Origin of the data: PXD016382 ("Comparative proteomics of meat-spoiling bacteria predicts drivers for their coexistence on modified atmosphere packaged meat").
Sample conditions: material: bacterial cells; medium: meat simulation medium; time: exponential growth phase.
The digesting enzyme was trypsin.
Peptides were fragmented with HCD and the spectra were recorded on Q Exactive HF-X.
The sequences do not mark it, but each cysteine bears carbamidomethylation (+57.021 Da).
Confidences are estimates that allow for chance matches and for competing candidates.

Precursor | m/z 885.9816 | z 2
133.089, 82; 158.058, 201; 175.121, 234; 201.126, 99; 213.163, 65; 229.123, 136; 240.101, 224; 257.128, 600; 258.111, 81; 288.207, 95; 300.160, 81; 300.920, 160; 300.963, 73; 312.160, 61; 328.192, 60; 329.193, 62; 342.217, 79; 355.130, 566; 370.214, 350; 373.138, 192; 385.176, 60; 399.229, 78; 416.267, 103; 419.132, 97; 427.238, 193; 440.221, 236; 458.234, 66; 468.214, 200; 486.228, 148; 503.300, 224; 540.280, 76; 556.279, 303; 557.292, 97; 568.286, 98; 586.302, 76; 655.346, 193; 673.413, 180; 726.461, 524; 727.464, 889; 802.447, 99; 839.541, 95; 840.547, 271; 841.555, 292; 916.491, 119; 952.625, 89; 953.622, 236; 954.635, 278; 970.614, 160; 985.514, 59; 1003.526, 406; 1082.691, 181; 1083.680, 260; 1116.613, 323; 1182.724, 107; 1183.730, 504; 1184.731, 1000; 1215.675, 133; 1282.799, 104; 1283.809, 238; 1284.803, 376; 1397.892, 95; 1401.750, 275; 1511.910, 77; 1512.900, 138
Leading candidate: [Carbamyl]-NVIGEVLSNEGLSQLR
Reliability: 90%
Other contenders: -
Mods: carbamylation on the N-terminus | Chemical formula: C74H127N23O27 | Monoisotopic mass: 1769.9272 Da | Error: +12.1 ppm | Matched intensity: 34% | Protein's organism: Carnobacterium divergens | Measured neutral mass: 1769.949 Da
Marked peaks: 158.058 -> b1, 175.121 -> y1, 240.101 -> b2-17, 257.128 -> b2, 288.207 -> y2, 300.160 -> int(IGE), 342.217 -> a3, 370.214 -> b3, 399.229 -> int(VIGE), 416.267 -> y3, 427.238 -> b4, 503.300 -> y4, 556.279 -> b5, 655.346 -> b6, 673.413 -> y6, 802.447 -> y7, 916.491 -> y8, 985.514 -> y9-18, 1003.526 -> y9, 1116.613 -> y10, 1215.675 -> y11, 1401.750 -> y13